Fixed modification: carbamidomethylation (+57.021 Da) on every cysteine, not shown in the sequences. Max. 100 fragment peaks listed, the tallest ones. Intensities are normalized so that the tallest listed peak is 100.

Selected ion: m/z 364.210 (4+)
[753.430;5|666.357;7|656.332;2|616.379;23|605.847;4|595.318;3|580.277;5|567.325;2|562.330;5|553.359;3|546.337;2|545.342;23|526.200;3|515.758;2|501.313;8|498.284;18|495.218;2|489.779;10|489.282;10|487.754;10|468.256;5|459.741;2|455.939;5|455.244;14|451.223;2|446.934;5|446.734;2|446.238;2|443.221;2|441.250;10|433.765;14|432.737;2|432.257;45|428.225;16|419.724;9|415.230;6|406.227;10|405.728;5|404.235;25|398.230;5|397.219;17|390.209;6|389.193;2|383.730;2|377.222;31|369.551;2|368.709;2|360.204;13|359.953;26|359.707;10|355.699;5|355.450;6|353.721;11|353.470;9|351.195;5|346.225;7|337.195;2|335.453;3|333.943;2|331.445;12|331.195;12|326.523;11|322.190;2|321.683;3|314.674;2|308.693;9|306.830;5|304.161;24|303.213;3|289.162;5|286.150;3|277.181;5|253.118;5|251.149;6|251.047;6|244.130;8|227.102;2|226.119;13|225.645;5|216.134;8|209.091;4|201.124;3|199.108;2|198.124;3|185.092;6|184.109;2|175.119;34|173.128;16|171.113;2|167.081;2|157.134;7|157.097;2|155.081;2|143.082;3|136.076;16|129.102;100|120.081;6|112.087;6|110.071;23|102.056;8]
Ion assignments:
  175.119 y1 +R
  304.161 y2 +E
  432.257 y3 +K
  545.342 y4 +I
  616.379 y5 +A
  308.693 y5^2
  753.430 y6 +H
  377.222 y6^2
  433.765 y7^2 +L
  498.284 y8^2 +E
  562.330 y9^2 +K
  605.847 y10^2 +S
  404.235 y10^3
  446.934 y11^3 +K
  335.453 y11^4
  244.130 b2 +DK
  351.195 b6^2
  419.724 b7^2 +H
  455.244 b8^2 +A
  286.150 y2-H2O
  415.230 y3-NH3
  368.709 y6-NH3^2
  489.282 y8-H2O^2
  226.119 b2-H2O
  227.102 b2-NH3
  441.250 b4-H2O
  446.238 b8-H2O^2
  446.734 b8-NH3^2
  567.325 b10-NH3^2
  216.134 a2
  359.707 parent-H2O^4
  359.953 parent-NH3^4
  251.149 int LH
  322.190 int LHA
  102.056 imm E
  110.071 imm H
  112.087 imm R-NH3
  360.204 parent-NH3^4 13C
  489.779 y8-H2O^2 13C
Possible peptides: {"DKSKELHAIKER": "confident"}
Modifications: none | Formula: C62H108N20O20 | Calculated mass: 1452.8049 Da | Bonds covered: 11 of 11 | Taxon: Homo sapiens | Order not shown by the fragments: none

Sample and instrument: Biological source: Homo sapiens. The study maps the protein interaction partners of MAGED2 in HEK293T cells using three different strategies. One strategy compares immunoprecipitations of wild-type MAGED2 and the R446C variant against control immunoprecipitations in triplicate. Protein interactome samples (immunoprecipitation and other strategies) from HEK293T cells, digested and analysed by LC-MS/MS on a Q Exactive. Recorded for this sample: strain: HEK293T; material: cells. Digest: trypsin. Tandem mass spectra were obtained by HCD.